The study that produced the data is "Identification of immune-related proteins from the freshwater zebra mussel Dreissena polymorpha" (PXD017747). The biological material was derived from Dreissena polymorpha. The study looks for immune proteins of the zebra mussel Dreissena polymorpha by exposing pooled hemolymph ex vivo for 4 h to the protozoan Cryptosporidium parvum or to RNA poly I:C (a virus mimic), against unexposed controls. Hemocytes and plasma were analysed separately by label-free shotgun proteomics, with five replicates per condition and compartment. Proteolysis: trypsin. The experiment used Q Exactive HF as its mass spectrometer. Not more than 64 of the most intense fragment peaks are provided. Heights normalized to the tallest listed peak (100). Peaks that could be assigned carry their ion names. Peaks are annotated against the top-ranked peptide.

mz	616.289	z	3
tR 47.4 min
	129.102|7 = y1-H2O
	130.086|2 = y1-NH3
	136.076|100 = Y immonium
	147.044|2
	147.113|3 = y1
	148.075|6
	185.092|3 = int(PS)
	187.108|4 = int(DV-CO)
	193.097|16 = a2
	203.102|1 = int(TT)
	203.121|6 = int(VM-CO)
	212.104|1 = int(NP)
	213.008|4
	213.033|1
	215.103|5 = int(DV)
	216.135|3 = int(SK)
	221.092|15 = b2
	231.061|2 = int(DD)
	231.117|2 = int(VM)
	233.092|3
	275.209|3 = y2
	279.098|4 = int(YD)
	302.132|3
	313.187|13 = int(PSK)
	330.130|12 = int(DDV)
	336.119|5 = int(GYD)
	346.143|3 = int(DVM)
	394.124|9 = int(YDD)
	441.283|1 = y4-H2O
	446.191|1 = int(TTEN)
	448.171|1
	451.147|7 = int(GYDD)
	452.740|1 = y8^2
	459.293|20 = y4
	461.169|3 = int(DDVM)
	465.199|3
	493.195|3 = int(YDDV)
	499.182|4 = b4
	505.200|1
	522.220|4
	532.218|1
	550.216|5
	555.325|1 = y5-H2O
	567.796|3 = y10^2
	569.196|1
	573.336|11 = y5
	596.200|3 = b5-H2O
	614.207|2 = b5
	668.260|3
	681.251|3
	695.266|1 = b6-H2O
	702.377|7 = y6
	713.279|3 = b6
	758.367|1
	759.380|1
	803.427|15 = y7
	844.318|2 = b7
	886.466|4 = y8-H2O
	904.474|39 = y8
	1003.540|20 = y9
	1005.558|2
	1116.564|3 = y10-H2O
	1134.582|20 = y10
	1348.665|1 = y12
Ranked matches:
  YGYDDVMVTTENPSKK | 0.99
Modified residues: none
Formula: C80H123N19O29S
Intensity explained: 89%
From protein: Vitellogenin domain-containing protein (DPMN_192633, A0A9D4BFA6)
Observed mass: 1845.845 Da